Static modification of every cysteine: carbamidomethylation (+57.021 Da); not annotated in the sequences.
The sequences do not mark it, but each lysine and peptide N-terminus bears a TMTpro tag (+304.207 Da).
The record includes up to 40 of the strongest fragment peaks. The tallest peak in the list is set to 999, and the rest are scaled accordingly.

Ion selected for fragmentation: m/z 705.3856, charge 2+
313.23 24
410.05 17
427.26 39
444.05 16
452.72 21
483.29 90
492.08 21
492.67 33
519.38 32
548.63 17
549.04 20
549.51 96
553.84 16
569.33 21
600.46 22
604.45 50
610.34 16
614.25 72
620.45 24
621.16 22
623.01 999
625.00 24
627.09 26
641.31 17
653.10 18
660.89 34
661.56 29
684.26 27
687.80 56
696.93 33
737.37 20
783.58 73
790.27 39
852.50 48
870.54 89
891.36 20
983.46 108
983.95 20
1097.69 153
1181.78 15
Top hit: TITYSINFF
How sure: 99%
Modified residues: only the fixed ones
Chemical formula: C62[13C]7H101N11[15N]2O18
Mass error: +0.2 ppm
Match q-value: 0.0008
Source protein: 4'-phosphopantetheine phosphatase (Pank4, Q80YV4)
Position in protein: 335-343
What each peak is:
ion	m/z
y2	313.23
y3	427.26
b2	519.38
y5-NH3	610.34
b3	620.45
b4	783.58
b5-H2O	852.50
b5	870.54
y7	891.36
b6	983.46
b7	1097.69

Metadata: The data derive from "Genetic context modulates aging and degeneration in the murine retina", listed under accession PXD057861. The analysed material came from Mus musculus. Proteins were subjected to digestion with trypsin. The measurements used Orbitrap Eclipse as the mass spectrometer and CID for fragmentation. Fragment m/z values are accurate only to about 0.5.